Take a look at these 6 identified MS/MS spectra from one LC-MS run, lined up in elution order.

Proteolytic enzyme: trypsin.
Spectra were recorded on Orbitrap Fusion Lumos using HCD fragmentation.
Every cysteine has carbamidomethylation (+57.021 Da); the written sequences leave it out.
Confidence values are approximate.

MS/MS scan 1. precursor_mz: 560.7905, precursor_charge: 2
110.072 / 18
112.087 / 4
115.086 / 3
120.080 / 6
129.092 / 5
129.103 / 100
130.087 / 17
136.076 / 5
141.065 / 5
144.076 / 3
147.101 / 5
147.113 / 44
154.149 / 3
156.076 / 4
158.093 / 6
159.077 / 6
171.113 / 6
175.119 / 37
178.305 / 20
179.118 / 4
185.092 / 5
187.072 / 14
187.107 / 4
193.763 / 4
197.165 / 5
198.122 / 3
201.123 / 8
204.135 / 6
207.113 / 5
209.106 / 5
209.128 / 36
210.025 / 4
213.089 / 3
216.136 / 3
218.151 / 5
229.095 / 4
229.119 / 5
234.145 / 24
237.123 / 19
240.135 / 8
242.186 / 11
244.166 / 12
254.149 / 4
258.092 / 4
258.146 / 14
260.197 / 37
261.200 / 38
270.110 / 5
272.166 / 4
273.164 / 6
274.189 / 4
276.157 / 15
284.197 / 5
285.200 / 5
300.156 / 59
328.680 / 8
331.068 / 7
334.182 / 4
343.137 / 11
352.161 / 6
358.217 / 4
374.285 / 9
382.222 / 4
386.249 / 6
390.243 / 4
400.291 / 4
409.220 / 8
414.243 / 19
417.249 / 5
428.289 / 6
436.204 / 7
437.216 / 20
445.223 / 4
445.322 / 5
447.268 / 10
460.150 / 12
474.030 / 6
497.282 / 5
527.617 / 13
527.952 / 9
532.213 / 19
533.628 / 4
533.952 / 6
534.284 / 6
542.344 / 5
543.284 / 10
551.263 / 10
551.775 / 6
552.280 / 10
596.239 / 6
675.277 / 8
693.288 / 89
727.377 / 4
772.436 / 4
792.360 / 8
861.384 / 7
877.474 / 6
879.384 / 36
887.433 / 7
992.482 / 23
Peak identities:
- y1 +K, 147.113
- y2 +S, 234.145
- y4 +SD, 436.204
- y5 +C, 596.239
- y6 +P, 693.288
- y7 +V, 792.360
- y8 +S, 879.384
- y9 +L, 992.482
- b2 +KL, 242.186
- b4 +SV, 428.289
- b8, 887.433
- y1-H2O, 129.103
- y1-NH3, 130.087
- y2-H2O, 216.136
- y6-H2O, 675.277
- y8-H2O, 861.384
- b6-H2O^2+, 334.182
- a4, 400.291
- p-H2O^2+, 551.775
- p-NH3^2+, 552.280
- internal PCSD, 460.150
Putative peptide: KLSVPCSDSK 0.99
Order not fixed by the main ion series: S7-D8

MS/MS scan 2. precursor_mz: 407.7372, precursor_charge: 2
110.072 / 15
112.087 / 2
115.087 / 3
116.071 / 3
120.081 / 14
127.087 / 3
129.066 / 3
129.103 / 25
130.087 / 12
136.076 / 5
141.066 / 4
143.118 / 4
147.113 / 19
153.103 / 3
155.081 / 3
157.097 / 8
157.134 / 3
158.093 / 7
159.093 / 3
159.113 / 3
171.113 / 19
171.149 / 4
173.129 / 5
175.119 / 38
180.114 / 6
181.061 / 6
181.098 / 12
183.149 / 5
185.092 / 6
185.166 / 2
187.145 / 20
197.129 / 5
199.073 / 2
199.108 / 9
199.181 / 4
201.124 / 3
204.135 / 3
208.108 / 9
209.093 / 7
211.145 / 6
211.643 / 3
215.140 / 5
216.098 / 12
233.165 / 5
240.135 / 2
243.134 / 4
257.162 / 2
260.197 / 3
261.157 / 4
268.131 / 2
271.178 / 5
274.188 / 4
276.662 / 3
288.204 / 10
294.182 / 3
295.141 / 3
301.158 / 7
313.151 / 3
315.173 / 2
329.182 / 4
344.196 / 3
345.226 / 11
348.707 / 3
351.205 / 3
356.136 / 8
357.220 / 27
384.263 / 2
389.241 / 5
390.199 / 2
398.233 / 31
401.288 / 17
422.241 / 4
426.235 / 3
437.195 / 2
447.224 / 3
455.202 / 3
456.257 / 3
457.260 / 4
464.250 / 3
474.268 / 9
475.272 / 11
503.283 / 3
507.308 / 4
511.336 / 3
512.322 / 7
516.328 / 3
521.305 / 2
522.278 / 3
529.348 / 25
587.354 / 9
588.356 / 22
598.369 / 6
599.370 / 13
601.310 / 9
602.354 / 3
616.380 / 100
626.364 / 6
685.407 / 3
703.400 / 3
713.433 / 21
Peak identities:
- y1 +K, 147.113
- y3 +LE, 389.241
- b2 +SQ, 216.098
- b3 +P, 313.151
- b4 +L, 426.235
- y1-H2O, 129.103
- y1-NH3, 130.087
- b2-NH3, 199.073
- b3-H2O, 295.141
- b5-H2O, 521.305
Putative peptide: SQPLLEK 0.90
Order not fixed by the main ion series: S1-Q2, L5-E6

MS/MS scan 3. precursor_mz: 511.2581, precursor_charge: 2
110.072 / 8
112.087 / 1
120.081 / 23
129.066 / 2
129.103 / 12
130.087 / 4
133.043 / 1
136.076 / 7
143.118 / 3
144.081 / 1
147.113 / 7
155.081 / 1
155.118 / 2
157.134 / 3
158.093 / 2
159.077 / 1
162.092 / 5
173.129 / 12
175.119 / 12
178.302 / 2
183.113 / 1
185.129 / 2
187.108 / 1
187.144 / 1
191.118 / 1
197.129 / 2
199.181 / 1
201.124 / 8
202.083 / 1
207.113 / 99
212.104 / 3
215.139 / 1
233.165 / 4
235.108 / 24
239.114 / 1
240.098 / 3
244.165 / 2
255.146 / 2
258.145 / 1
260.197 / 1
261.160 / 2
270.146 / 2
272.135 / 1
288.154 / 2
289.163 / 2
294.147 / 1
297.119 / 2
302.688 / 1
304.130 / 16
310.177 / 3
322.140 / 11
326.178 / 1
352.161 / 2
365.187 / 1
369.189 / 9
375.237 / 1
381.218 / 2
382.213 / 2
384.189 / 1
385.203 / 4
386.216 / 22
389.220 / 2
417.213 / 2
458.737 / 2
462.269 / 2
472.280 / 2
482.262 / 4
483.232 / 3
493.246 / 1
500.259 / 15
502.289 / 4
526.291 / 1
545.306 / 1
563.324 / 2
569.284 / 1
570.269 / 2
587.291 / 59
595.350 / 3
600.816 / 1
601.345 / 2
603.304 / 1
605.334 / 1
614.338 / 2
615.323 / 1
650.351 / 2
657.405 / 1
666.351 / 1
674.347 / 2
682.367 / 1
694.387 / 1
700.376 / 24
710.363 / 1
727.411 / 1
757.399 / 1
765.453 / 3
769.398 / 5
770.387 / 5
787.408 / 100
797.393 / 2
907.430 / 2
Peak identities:
- y1 +R, 175.119
- y2 +N, 289.163
- y3 +P, 386.216
- y4 +N, 500.259
- y5 +S, 587.291
- y5^2+, 294.147
- y6 +L, 700.376
- y7 +S, 787.408
- b2 +SF, 235.108
- b3 +S, 322.140
- y1-NH3, 158.093
- y2-NH3, 272.135
- y3-NH3, 369.189
- y4-NH3, 483.232
- y5-H2O, 569.284
- y5-NH3, 570.269
- y6-H2O, 682.367
- y7-H2O, 769.398
- y7-NH3, 770.387
- y7-H2O^2+, 385.203
- y8-H2O^2+, 458.737
- b3-H2O, 304.130
- b4-H2O, 417.213
- a2, 207.113
- internal SL-CO, 173.129
- internal SL-H2O, 183.113
- internal SL, 201.124
- internal SN, 202.083
- internal NP, 212.104
- internal SLS-H2O, 270.146
- internal SLS, 288.154
- immonium R-NH3, 112.087
- immonium F, 120.081
Putative peptide: SFSLSNPNR 0.99
Order not fixed by the main ion series: S1-F2

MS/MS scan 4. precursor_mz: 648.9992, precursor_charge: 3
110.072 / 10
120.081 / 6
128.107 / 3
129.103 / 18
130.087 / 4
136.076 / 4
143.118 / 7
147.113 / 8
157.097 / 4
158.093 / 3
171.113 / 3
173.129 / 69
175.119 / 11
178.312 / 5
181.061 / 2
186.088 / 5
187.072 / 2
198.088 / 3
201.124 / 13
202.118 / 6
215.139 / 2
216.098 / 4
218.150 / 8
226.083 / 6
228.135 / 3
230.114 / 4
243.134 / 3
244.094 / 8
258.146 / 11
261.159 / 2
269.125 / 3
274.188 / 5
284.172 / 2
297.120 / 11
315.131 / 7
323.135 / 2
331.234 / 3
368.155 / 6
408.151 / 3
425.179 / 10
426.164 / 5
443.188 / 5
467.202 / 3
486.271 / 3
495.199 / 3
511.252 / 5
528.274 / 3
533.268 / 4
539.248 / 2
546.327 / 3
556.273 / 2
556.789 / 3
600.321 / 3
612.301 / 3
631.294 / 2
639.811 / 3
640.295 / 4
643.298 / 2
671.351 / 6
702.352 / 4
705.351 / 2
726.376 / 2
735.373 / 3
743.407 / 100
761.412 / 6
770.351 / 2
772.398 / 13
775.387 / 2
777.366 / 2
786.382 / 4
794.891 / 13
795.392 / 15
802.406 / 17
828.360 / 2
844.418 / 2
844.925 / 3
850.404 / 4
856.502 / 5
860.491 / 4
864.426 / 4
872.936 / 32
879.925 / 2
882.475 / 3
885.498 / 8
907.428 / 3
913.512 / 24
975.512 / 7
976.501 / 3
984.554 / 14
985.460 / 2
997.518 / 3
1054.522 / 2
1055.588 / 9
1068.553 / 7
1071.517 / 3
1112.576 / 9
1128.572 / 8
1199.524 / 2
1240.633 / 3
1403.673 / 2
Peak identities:
- y1 +K, 147.113
- y2 +A, 218.150
- y3 +L, 331.234
- y5 +SQ, 546.327
- y7 +SQ, 761.412
- y8 +V, 860.491
- y9 +D, 975.512
- y10 +H, 1112.576
- y10^2+, 556.789
- y11 +Q, 1240.633
- y12^2+ +Y, 702.352
- y14^2+ +GQ, 794.891
- y15^2+ +V, 844.418
- y16^2+ +G, 872.936
- b2 +SI, 201.124
- b3 +G, 258.146
- b7, 705.351
- b16^2+, 864.426
- y1-H2O, 129.103
- y1-NH3, 130.087
- y7-H2O, 743.407
- y11-NH3^2+, 612.301
- y14-NH3^2+, 786.382
- a2, 173.129
- internal IG-CO, 143.118
- internal GV, 157.097
- internal GQ-CO, 158.093
- internal IG, 171.113
- internal GQ, 186.088
- internal SQ-H2O, 198.088
- internal SQ, 216.098
- immonium H, 110.072
- immonium Y, 136.076
- y14^2+ isotope, 795.392
- y15^2+ isotope, 844.925
Putative peptide: SIGVGQYQHDVSQSQLAK 0.99
Order not fixed by the main ion series: S1-I2, G5-Q6, S12-Q13, S14-Q15

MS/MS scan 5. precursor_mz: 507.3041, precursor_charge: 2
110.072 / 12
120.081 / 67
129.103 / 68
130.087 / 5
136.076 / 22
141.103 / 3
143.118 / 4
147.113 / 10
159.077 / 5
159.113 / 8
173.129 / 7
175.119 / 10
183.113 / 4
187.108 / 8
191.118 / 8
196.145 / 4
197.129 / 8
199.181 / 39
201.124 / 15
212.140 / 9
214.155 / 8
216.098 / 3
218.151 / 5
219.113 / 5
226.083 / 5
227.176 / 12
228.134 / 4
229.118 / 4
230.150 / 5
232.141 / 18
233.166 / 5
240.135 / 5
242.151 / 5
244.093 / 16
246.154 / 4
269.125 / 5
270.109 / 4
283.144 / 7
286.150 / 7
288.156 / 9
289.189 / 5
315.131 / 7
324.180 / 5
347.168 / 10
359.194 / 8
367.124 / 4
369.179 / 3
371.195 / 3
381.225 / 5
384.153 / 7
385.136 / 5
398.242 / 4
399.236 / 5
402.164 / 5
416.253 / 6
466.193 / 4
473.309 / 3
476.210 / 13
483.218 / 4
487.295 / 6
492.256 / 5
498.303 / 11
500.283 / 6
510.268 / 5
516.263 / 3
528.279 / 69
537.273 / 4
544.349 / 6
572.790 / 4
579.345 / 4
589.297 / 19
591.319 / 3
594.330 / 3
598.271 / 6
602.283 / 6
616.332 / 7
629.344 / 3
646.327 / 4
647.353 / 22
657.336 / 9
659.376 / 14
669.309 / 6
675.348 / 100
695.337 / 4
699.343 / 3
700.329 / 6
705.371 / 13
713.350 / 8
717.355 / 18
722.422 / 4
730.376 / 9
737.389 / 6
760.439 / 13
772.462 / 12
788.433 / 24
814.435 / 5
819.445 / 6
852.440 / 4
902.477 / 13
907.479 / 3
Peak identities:
- y1 +K, 147.113
- y2 +A, 218.151
- y3 +A, 289.189
- y5 +AI, 473.309
- y6 +A, 544.349
- y7 +D, 659.376
- y8 +L, 772.462
- b2 +QL, 242.151
- y1-H2O, 129.103
- y1-NH3, 130.087
- y2-NH3, 201.124
- b6-H2O, 594.330
- a2, 214.155
- p-H2O^2+, 498.303
Putative peptide: QLLDAAIAAK 0.90
Order not fixed by the main ion series: Q1-L2, A6-I7

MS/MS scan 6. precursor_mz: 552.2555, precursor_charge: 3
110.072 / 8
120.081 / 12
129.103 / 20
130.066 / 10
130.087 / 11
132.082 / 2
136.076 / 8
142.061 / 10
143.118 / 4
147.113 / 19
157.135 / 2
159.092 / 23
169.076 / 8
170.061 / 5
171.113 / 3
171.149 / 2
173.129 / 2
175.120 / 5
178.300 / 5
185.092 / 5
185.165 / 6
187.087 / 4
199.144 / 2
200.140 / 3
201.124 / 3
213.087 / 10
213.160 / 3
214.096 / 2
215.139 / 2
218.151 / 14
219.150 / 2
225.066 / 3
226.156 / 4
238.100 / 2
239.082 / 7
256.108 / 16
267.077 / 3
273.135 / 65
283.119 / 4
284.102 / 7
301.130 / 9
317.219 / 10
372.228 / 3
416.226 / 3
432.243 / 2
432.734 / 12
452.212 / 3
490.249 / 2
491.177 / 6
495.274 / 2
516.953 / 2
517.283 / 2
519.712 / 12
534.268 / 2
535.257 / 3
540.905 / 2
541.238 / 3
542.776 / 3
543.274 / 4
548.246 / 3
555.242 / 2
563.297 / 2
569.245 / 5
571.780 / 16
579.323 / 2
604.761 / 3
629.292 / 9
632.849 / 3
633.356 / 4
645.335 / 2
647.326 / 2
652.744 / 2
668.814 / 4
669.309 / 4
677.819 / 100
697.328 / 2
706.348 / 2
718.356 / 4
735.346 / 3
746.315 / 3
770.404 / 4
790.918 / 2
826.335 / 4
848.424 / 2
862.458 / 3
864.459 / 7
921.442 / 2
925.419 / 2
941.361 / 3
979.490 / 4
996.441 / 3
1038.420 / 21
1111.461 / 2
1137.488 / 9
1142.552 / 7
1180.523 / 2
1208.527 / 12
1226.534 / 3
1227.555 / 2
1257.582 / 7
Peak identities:
- y1 +K, 147.113
- y2 +A, 218.151
- y3 +V, 317.219
- y4 +D, 432.243
- y7 +ERF, 864.459
- y7^2+, 432.734
- y8 +D, 979.490
- y8^2+, 490.249
- y9 +Y, 1142.552
- y9^2+, 571.780
- y10 +D, 1257.582
- y10^2+, 629.292
- y11^2+ +P, 677.819
- y11^3+, 452.212
- b2 +NW, 301.130
- y1-H2O, 129.103
- y1-NH3, 130.087
- y2-H2O, 200.140
- y2-NH3, 201.124
- y11-H2O^2+, 668.814
- y11-NH3^2+, 669.309
- b2-H2O, 283.119
- b2-NH3, 284.102
- b12-NH3^2+, 746.315
- a2, 273.135
- internal VA-CO, 143.118
- internal VA, 171.113
- internal PD-CO, 185.092
- internal PD, 213.087
- internal PDYD, 491.177
- internal DERF, 548.246
- immonium F, 120.081
- immonium Y, 136.076
- immonium W, 159.092
Putative peptide: NWPDYDERFDVAK 0.99
Order not fixed by the main ion series: N1-W2, E7-F9